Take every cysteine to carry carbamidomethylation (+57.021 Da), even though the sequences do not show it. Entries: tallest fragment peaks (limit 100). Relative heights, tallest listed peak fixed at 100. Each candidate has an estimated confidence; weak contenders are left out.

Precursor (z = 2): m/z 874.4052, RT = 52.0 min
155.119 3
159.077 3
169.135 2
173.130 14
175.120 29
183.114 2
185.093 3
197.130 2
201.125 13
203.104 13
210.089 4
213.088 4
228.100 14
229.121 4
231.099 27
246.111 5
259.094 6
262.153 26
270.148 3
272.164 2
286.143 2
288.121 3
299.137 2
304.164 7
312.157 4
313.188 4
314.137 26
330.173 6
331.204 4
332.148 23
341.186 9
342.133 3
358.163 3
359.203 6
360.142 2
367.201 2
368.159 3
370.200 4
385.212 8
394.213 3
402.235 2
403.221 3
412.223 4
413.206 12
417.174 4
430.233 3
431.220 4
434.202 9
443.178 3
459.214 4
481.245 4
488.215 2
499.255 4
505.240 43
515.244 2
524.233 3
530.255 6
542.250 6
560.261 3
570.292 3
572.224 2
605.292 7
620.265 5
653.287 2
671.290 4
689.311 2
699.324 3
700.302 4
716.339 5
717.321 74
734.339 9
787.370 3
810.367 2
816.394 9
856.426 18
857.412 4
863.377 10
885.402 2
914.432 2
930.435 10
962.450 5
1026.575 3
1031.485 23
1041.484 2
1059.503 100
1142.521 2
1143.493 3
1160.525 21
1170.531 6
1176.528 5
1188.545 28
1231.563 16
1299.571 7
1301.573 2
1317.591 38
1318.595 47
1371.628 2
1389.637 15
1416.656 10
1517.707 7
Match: TETVEEPVEETAEER, probability 99%
Modified residues: none; Monoisotopic mass: 1746.7796 Da; Error: +9.3 ppm; Share of listed intensity explained: 53%; Bond coverage: 11 of 14; Protein: Endoplasmin-like protein (101743498, H9U396); Protein's organism: Bombyx mori; Measured neutral mass: 1746.796 Da
Annotated peaks:
175.120  y1
304.164  y2
605.292  y5
734.339  y6
863.377  y7
962.450  y8
1059.503  y9
530.255  y9++
1188.545  y10
1317.591  y11
1416.656  y12
1517.707  y13
231.099  b2
332.148  b3
431.220  b4
560.261  b5
1041.484  y9-H2O
1170.531  y10-H2O
1299.571  y11-H2O
213.088  b2-H2O
314.137  b3-H2O
413.206  b4-H2O
542.250  b5-H2O
671.290  b6-H2O
203.104  a2
403.221  a4
169.135  internal PV-CO
173.130  internal TV-CO
183.114  internal TV-H2O
197.130  internal PV
201.125  internal TV
229.121  internal VE
259.094  internal EE
342.133  internal EET-H2O
358.163  internal VEE
360.142  internal EET
459.214  internal ETVE
1318.595  y11 isotope

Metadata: The sample analysed here came from Bombyx mori. Experimental condition: material: whole animal; time: egg, freshly laid (white); stage: egg. Proteolysis was carried out with trypsin. Acquisition: HCD on Orbitrap Exploris 480.